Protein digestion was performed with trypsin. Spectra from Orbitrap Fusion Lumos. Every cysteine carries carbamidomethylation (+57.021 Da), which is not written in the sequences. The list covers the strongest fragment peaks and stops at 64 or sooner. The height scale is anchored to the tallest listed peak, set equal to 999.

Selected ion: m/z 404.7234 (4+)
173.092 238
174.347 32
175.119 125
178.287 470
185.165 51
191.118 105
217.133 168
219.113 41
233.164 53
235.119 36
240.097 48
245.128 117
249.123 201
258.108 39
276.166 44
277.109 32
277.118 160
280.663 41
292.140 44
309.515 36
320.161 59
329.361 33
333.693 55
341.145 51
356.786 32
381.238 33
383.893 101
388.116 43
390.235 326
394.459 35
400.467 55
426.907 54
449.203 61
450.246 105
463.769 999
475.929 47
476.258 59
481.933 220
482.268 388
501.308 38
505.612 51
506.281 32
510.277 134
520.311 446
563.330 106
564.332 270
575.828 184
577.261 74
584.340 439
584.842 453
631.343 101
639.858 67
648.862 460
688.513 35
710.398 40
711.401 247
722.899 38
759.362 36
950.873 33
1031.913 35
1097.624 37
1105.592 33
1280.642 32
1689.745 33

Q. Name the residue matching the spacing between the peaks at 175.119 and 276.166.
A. Gap 101.047: threonine (T), residue mass 101.048.

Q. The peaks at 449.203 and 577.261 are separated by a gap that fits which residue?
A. Gap of 128.058 observed, consistent with residue mass 128.059 for glutamine (Q).

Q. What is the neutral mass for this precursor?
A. Applying (m/z − 1.00728) × 4 yields 1614.864 Da.

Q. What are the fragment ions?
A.
y1+ +R: 175.119
y2+ +T: 276.166
y4+ +PH: 510.277
y5++ +R: 333.693
y6++ +I: 390.235
y7++ +F: 463.769
y7+++: 309.515
y8++ +L: 520.311
y9++ +Q: 584.340
y10++ +E: 648.862
y11+++ +F: 481.933
y12+++ +A: 505.612
b2+ +TA: 173.092
b3+ +F: 320.161
b4+ +E: 449.203
b5+ +Q: 577.261
y9-NH3++: 575.828
y10-H2O++: 639.858
parent-NH3++++: 400.467
AF-CO internal: 191.118
AF internal: 219.113
PH internal: 235.119
EQ-H2O internal: 240.097
FE-CO internal: 249.123
EQ internal: 258.108
FE internal: 277.118
y9++ 13C: 584.842

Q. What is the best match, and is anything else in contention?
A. TAFEQLFIRPHTR
Posterior probability: 99%

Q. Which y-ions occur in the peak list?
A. y1, y2, y4, y5, y6, y7, y8, y9, y10, y11 and y12.

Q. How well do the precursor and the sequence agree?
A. The m/z calculates to 404.7230, so the error is +0.9 ppm.

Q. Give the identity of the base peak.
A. The identity of the m/z 463.769 peak is y7++: the last 7 residues (FIRPHTR), charge 2+.

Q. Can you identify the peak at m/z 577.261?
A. Peak m/z 577.261 -> b5+: the first 5 residues (TAFEQ), charge 1+.